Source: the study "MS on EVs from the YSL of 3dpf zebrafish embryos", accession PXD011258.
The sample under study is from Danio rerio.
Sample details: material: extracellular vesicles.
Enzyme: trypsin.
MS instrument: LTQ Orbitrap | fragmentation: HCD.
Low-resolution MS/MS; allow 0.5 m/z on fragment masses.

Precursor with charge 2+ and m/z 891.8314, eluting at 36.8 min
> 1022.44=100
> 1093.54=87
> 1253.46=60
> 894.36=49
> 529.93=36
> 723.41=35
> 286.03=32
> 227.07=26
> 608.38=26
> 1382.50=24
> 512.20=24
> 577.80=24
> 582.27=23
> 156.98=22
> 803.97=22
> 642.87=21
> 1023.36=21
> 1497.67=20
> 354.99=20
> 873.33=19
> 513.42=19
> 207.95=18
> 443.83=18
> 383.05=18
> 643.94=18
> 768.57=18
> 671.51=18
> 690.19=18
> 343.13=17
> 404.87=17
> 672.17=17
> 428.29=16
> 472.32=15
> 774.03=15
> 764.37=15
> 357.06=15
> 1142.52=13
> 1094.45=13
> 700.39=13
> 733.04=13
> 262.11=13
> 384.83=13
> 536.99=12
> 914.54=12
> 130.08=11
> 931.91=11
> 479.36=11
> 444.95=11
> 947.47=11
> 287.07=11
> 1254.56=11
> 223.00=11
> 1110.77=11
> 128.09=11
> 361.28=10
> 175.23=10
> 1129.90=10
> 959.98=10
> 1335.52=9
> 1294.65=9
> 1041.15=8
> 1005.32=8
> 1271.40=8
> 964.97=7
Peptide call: [+42.0106]-DQDEC[+57.0215]AEGLDDC[+57.0215]ASR
Confidence: 85%
Competing matches: another sequence or form [15%]
Modified residues: acetylation on the N-terminus, carbamidomethylation on C5 and carbamidomethylation on C12
Elemental formula: C66H103N21O33S2
Matched intensity: 50%
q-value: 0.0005
Observed mass: 1781.648 Da
Order taken from the database: D1-Q2, E7-G8, D11-A13
Peak identities: a1+ 130.08, y1-H2O+ 156.98, y1+ 175.23, y2+ 262.11, b2+ 286.03, b3-H2O+ 383.05, b4-H2O+ 512.20, b4+ 529.93, y5+ 608.38, b5-H2O+ 672.17, b5+ 690.19, y6+ 723.41, b7-NH3+ 873.33, b8+ 947.47, y9-NH3+ 1005.32, y9+ 1022.44, y9+ M+1 1023.36, y10+ 1093.54, y10+ M+1 1094.45, y11+ 1253.46, y11+ M+1 1254.56, y12+ 1382.50, y13+ 1497.67